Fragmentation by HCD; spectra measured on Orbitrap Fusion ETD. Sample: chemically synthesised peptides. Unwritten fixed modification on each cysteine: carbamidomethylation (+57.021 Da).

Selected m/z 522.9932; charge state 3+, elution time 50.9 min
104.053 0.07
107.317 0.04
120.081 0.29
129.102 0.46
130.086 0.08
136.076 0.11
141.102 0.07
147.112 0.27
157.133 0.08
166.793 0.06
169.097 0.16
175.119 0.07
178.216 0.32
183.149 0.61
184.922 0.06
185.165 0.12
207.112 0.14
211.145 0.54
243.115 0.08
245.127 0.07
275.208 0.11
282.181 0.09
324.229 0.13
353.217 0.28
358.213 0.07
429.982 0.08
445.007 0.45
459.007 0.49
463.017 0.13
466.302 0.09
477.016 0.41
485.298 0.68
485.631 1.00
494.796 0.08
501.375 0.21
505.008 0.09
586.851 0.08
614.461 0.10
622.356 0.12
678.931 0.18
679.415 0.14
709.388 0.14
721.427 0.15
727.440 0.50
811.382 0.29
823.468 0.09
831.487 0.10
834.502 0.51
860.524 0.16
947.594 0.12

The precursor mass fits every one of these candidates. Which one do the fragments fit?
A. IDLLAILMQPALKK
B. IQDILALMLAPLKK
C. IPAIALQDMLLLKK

The answer is IPAIALQDMLLLKK, option C. Compare the matched b and y ions: 3 for A, 3 for B and 11 for C.

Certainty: confident
Annotation: 485.63 is y13+++ isotope, 485.30 is y13+++, 183.15 is a2+, 211.15 is b2+, 727.44 is y13++, 129.10 is y1-H2O+, 353.22 is PAIA internal, 147.11 is y1+, 501.38 is y4+, 860.52 is y7+, 275.21 is y2+, 614.46 is y5+, 466.30 is b5+, 282.18 is b3+, 130.09 is y1-NH3+, 494.80 is y8++, 586.85 is y10++, 358.21 is MLL internal, 104.05 is imm(M)